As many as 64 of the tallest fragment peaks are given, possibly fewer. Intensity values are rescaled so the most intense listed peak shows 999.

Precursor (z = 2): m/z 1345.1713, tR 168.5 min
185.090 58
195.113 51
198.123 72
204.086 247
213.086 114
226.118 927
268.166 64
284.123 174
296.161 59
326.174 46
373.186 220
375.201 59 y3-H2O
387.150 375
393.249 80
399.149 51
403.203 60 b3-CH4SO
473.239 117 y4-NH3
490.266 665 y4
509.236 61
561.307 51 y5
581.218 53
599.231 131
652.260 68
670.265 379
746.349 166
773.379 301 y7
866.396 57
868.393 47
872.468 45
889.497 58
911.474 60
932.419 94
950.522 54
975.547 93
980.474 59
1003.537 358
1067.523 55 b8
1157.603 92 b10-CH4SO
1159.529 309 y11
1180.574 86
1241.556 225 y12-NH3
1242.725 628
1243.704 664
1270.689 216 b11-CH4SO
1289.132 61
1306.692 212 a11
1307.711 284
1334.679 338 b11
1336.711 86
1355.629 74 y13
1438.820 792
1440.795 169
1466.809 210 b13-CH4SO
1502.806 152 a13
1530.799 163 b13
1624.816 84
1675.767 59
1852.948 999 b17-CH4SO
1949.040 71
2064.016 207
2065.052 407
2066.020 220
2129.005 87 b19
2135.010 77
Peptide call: YM(ox)RPLLYNPGIPVPSSDPDAPQFV (90%)
Modified residues: oxidation on M2
Monoisotopic mass: 2688.3258 Da
Matched intensity: 35%
Cleavages seen: 6 of 23
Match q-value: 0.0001
Protein: Transmembrane protein (A0A3Q0KRF7)
Residues: 75-98

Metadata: Sample organism: Schistosoma mansoni. Experimental condition: material: male head; time: adult, 45 days after mouse infection; sex: male. Proteins were cut into peptides with trypsin.